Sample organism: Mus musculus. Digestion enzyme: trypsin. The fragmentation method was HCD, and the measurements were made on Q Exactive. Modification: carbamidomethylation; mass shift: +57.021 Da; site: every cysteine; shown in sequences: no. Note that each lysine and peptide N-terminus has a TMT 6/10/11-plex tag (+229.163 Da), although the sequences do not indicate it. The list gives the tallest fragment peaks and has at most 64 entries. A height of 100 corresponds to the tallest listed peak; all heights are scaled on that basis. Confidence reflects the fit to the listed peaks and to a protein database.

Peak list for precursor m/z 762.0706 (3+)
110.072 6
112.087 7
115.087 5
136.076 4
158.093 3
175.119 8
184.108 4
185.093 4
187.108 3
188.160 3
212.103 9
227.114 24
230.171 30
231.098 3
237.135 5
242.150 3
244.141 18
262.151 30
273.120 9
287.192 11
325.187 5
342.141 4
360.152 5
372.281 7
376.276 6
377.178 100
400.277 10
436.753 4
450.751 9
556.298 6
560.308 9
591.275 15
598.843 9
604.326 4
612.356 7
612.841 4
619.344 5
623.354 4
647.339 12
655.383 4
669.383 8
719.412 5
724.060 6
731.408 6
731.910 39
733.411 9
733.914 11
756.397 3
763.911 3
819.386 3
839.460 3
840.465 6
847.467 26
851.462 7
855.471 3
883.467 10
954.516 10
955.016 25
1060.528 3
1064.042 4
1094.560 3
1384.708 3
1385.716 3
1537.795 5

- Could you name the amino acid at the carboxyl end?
  D = aspartate.

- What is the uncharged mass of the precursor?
  That works out to 2283.190 Da: (m/z − 1.00728) × 3.

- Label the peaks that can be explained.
  377.178 y_3 +SRD, 591.275 y_5 +VD, 819.386 y_7 +LD, 1060.528 y_9 +LQ, 1384.708 y_12 +PNI, 287.192 b_1 +G, 400.277 b_2 +I, 560.308 b_3 +C, 647.339 b_4 +S, 450.751 b_6^2+ +PR, 556.298 b_8^2+ +PN, 612.841 b_9^2+ +I, 669.383 b_10^2+ +L, 733.411 b_11^2+ +Q, 847.467 b_13^2+ +LD, 954.516 b_15^2+ +VD, 273.120 y_2-17, 360.152 y_3-17, 883.467 b_6-17, 1094.560 b_8-17, 604.326 b_9-17^2+, 372.281 a_2, 619.344 a_4, 756.397 precursor-17^3+, 184.108 internal-PN-28, 185.093 internal-SP, 212.103 internal-PN, 242.150 internal-LQ, 244.141 internal-SR, 325.187 internal-PNI, 112.087 imm(R-17), 230.171 tag ion, 733.914 b_11^2+ isotope, 1385.716 y_12 isotope

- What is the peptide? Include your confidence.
  GICSPRPNILQLDVDSRD
ID confidence: 99%

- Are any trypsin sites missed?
  The peptide has 1, after R17.

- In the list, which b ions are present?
  b1, b2, b3, b4, b6, b8, b9, b10, b11, b13 and b15.